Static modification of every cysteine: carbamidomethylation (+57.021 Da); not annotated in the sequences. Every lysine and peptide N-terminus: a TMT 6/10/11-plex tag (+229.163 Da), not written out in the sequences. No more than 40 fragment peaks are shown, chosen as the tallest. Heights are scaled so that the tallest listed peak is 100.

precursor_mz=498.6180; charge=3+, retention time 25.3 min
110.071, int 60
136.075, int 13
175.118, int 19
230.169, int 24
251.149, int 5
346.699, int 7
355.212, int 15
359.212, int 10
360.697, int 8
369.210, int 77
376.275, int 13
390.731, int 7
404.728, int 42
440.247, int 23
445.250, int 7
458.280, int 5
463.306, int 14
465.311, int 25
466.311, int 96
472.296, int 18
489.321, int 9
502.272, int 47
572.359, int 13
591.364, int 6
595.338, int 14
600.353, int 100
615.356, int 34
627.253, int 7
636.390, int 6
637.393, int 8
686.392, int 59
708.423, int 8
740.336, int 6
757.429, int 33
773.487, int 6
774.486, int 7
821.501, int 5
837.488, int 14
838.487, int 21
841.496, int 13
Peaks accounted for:
- y1, 175.118
- y5, 445.250
- y6, 502.272
- y7, 615.356
- y8, 686.392
- y9, 757.429
- b1, 359.212
- b2, 472.296
- b3, 600.353
- b4^2, 369.210
- b5^2, 404.728
- b6^2, 440.247
- b4-17^2, 360.697
- a3, 572.359
- H immonium, 110.071
- intact tag, 230.169
Peptide call: ELQHAALGGAAAR
Confidence: confident, 99%
Other contenders: none close
PTMs: only the fixed ones
Calculated mass: 1492.8313 Da
Bonds covered: 9 of 12
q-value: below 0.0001
Organism: Felis catus
Measured neutral mass: 1492.832 Da
Order not shown by the fragments: G9-A12

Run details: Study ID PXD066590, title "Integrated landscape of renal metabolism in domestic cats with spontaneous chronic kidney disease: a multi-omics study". Derived from Felis catus. Experimental condition: material: kidney cortex. Enzyme used for proteolysis: trypsin. Recorded on Orbitrap Fusion Lumos.